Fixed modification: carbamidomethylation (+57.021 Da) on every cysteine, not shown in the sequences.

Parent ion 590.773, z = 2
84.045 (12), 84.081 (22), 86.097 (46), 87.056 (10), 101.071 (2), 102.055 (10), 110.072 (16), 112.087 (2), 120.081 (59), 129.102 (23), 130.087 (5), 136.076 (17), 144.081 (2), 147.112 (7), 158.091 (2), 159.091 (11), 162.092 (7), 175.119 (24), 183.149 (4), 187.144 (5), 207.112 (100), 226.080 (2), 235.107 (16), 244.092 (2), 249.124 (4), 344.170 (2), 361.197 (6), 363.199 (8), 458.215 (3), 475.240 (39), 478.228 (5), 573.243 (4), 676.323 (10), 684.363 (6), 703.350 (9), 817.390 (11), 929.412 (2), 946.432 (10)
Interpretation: SFEDLNNWR
Estimated probability: 99%
Next best: none close
Molecular formula: C52H73N15O17
Calculated mass: 1179.5309 Da
Explained intensity: 70%
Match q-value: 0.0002
Peak annotations: {"y1": 175.119, "y2": 361.197, "y3": 475.240, "y6": 817.390, "y7": 946.432, "b2": 235.107, "y1-NH3": 158.091, "y2-NH3": 344.170, "y3-NH3": 458.215, "y7-NH3": 929.412, "a2": 207.112, "Imm-E-H2O": 84.045, "Imm-L/I": 86.097, "Imm-N": 87.056, "Imm-E": 102.055, "Imm-R-NH3": 112.087, "Imm-F": 120.081, "Imm-W": 159.091}

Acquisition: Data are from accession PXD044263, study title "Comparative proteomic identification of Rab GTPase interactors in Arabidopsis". The sample analysed here came from Arabidopsis thaliana. Sample conditions: strain: Col-0; material: roots; treatment: naphthyl acetic acid; dose: 5 µM; time: 3 days after treatment (17 days growth); medium: 0.3x Murashige and Skoog, 1% sucrose, liquid; extract: anti-GFP co-immunoprecipitation of crosslinked microsomes. Proteins were cut into peptides with trypsin. Acquisition was done on Q Exactive.